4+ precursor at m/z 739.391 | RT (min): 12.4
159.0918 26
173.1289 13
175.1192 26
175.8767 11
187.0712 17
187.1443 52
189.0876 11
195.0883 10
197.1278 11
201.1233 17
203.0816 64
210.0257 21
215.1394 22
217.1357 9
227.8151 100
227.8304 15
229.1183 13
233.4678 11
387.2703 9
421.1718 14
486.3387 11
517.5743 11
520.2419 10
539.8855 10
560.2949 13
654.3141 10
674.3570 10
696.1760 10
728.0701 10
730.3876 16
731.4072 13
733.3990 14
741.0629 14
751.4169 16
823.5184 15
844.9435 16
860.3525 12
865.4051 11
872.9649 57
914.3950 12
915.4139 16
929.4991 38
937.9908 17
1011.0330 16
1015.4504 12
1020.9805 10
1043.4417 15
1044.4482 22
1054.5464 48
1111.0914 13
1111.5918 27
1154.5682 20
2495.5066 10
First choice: LTSGFEVISYIGGEGHNLQEHSIVLVR (0.90)
Molecular formula: C132H208N36O41
Matched intensity: 39%
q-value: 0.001
Protein: Small ribosomal subunit protein uS12 (rpsL, Q9PI18)
Location: 57-83
Measured neutral mass: 2953.535 Da
Residues whose order the peaks leave open: L1-T2, S3-V7, G12-E14, G15-E20, H21-I23, L25-V26
Annotation: y(16)(2+) at 872.9649 | a(2) at 187.1443 | y(19)(2+) at 1054.5464 | y(17)(2+) at 929.4991 | y(20)(2+) isotope at 1111.5918 | y(1) at 175.1192 | b(2) at 215.1394 | y(18)(2+) at 1011.0330 | y(13)(2+) at 751.4169 | y(7) at 823.5184 | int. SGFE at 421.1718 | y(20)(3+) at 741.0629 | y(20)(2+) at 1111.0914 | y(4) at 486.3387 | b(2)-H2O at 197.1278 | y(18)(3+) at 674.3570 | y(3) at 387.2703

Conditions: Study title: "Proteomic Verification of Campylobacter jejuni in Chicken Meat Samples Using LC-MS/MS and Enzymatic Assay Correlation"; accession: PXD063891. The analysed material came from Campylobacter jejuni. The protease used was trypsin. Recorded on Orbitrap Exploris 240.